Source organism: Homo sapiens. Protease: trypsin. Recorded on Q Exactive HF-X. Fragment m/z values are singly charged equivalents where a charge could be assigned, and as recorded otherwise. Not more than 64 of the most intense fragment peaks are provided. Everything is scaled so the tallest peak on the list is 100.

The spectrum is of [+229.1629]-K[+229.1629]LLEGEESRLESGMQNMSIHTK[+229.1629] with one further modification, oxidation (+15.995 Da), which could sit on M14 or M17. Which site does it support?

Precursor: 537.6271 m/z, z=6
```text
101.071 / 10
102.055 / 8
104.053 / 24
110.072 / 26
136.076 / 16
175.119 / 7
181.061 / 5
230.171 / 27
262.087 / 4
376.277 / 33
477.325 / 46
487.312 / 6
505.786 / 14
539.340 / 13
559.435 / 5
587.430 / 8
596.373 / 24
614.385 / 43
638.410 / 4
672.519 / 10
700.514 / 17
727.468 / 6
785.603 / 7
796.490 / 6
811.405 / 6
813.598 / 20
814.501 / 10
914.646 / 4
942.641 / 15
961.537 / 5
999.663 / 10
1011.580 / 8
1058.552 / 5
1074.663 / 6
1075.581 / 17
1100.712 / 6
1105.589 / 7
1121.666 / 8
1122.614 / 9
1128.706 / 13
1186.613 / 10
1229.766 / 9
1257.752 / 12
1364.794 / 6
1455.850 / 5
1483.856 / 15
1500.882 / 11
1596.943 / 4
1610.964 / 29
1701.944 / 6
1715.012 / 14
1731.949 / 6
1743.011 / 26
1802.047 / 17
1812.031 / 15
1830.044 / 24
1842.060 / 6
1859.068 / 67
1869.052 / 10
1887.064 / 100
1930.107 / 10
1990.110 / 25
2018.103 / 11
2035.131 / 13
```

The modification must be on M17, not on M14, to fit y6 at 961.537, y7 at 1075.581 and b14 at 2018.103. Site assignment: M17 ([+229.1629]-K[+229.1629]LLEGEESRLESGMQNM[+15.9949]SIHTK[+229.1629]).

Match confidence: firm
Annotation:
376.277	y1
477.325	y2
614.385	y3
727.468	y4
814.501	y5
961.537	y6
1075.581	y7
587.430	b1
700.514	b2
813.598	b3
942.641	b4
999.663	b5
1128.706	b6
1257.752	b7
1500.882	b9
1743.011	b11
1830.044	b12
1887.064	b13
2018.103	b14
596.373	y3-H2O
796.490	y5-H2O
1011.580	y7-CH4SO
1058.552	y7-NH3
1186.613	y8-NH3
1483.856	b9-NH3
1596.943	b10-NH3
1812.031	b12-H2O
1869.052	b13-H2O
559.435	a1
672.519	a2
785.603	a3
914.646	a4
1100.712	a6
1715.012	a11
1802.047	a12
1859.068	a13
1990.110	a14
262.087	internal NM[+15.9949]
101.071	immonium Q
102.055	immonium E
104.053	immonium M
110.072	immonium H
230.171	intact tag